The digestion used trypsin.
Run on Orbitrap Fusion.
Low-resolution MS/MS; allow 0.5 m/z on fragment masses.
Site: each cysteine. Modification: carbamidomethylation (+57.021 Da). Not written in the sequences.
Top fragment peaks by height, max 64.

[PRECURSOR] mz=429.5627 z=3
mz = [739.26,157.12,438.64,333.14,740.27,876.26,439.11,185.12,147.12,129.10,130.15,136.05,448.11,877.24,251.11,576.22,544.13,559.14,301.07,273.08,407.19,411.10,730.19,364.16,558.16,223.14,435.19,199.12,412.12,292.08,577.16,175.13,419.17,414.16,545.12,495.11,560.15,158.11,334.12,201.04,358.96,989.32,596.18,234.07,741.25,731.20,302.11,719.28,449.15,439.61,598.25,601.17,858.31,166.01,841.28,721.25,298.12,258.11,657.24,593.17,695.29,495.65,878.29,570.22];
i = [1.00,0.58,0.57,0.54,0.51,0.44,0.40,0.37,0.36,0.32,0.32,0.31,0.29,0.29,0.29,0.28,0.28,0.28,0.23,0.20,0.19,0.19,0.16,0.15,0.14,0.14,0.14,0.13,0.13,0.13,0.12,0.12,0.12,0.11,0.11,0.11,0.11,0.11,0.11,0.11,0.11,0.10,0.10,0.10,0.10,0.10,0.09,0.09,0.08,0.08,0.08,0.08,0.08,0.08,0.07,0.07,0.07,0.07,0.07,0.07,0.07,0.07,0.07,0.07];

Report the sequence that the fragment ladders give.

The precursor has m/z 429.5627 and charge 3+, which gives a neutral mass of 1285.666 Da.

The y ions, taken from the C-terminus, build up from water plus a proton (19.018):
y1 147.12: +128.10 = K/Q
y ion 333.14: +186.02 = a gap consistent with W, or A + D, or E + G, or S + V
y ion 448.11: +114.97 = D
y ion 576.22: +128.11 = K/Q
y ion 739.26: +163.04 = Y
y ion 876.26: +137.00 = H
y ion 989.32: +113.06 = L/I
MH+ exceeds the last y ion by 297.35, corresponding to a gap consistent with C(+57.02) + H

The b series is read from the N-terminus and starts from a proton (1.007):
b2 185.12: +184.11 = a gap consistent with A + L/I, or P + S
b3 298.12: +113.00 = L/I

These singly charged ions give only part of the sequence: [184.11 Da]LLHY(K/Q)D[186.02 Da](K/Q). Read L as L or I.

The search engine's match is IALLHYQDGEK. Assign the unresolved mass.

IA weighs 184.121, for the gap of 184.11.
GE weighs 186.064, for the gap of 186.02.
The whole peptide comes to 1285.667 Da, against 1285.666 measured.

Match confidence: firm, 99%
Matched peaks: {"147.12": "y1", "333.14": "y3", "448.11": "y4", "576.22": "y5", "739.26": "y6", "876.26": "y7", "438.64": "y7 2+", "989.32": "y8", "495.11": "y8 2+", "185.12": "b2", "298.12": "b3", "129.10": "y1-H2O", "258.11": "y2-H2O", "558.16": "y5-H2O", "721.25": "y6-H2O", "858.31": "y7-H2O", "157.12": "a2", "411.10": "b4 or b7-H2O 2+", "136.05": "imm Y", "449.15": "y4 isotope", "577.16": "y5 isotope", "740.27": "y6 isotope", "877.24": "y7 isotope"}